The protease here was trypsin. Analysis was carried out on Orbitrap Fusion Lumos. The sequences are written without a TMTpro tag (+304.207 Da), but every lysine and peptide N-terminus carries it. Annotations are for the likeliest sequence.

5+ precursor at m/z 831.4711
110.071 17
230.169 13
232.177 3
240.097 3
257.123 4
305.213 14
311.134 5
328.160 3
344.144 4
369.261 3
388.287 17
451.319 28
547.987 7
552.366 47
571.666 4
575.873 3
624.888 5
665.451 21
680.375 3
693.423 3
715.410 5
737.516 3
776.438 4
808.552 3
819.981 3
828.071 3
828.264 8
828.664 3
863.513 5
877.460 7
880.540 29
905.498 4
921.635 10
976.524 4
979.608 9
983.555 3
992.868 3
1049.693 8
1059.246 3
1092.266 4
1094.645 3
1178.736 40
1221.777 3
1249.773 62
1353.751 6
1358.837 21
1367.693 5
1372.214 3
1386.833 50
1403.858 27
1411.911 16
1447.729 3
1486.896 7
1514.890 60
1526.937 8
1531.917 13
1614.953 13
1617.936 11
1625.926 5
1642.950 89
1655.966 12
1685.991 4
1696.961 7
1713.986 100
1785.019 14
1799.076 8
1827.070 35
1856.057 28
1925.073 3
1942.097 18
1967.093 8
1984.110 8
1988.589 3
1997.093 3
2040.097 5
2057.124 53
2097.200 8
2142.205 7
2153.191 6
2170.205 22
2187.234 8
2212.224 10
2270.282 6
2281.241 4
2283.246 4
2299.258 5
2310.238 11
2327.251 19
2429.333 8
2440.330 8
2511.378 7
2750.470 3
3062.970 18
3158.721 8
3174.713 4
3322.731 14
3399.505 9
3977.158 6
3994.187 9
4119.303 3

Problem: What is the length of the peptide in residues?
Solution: 26 residues long.

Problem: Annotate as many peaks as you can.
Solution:
b10 1713.986
b9 1642.950
b6 1249.773
b8 1514.890
b13 2057.124
b7 1386.833
y2 552.366
b5 1178.736
b11 1827.070
y5 880.540
y11 1856.057
y1 451.319
b14 2170.205
y3 665.451
a7 1358.837
y15 2327.251
b12 1942.097
H immonium 110.071
y7 1411.911
tag ion 305.213
y10 1785.019
a9 1614.953
y9 1655.966
y15-NH3 2310.238
b3 921.635
y14 2212.224
y6 979.608
precursor-NH3^5 isotope 828.264
y12-NH3 1967.093
y16 2440.330
y13 2097.200
y12 1984.110
a11 1799.076
b4 1049.693
y8 1526.937
a14 2142.205
y17 2511.378
b10-NH3 1696.961
a8 1486.896
b14-NH3 2153.191
y5-NH3 863.513
b9-NH3 1625.926
b13-NH3 2040.097
a10 1685.991
internal LDD 344.144
b20 3174.713
b15-NH3 2281.241
internal QQ 257.123
a6 1221.777
b12-NH3 1925.073
y19-NH3 2750.470
internal QQA 328.160
precursor-NH3^5 828.071
b1^2 369.261
b1 737.516
y9-NH3^2 819.981
b2 808.552
y12-H2O^2 983.555

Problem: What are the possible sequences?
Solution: KALQEAHQQALDDLQAEEDKVNTLTK
Probability: 99%
Also possible: -

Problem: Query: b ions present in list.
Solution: b1, b2, b3, b4, b5, b6, b7, b8, b9, b10, b11, b12, b13, b14 and b20.

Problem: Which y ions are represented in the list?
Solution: y1, y2, y3, y5, y6, y7, y8, y9, y10, y11, y12, y13, y14, y15, y16 and y17.

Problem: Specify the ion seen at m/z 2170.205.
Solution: m/z 2170.205 is assigned as b14, that is, the first 14 residues (KALQEAHQQALDDL), charge 1+.